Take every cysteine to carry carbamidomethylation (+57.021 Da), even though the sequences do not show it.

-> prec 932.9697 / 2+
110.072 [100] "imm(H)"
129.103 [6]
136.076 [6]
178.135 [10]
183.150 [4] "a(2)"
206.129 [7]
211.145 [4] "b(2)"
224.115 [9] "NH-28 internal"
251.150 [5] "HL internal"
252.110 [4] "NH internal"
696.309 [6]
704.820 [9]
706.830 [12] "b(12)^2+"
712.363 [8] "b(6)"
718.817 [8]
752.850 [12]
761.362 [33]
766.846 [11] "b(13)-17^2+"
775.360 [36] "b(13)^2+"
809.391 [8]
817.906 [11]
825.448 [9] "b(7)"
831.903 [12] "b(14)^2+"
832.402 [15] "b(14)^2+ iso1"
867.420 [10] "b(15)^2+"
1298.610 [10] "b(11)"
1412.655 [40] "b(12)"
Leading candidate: LPESERLPCSENHLAL (firm)
PTMs: only the fixed ones | Precursor mass error: +5.3 ppm | Explained intensity: 71% | Source protein: Albumin (ALB, P35747) | Position in protein: 463-478 | Protein's organism: Equus caballus | Measured neutral mass: 1863.925 Da | Order not shown by the fragments: L1-P2, E3-R6, P8-E11

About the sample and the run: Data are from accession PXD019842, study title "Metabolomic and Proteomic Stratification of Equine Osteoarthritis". Derived from Equus caballus. Experimental condition: material: synovial fluid; extract: ProteoMiner depleted. The peptides result from digestion with trypsin. Run on Q Exactive.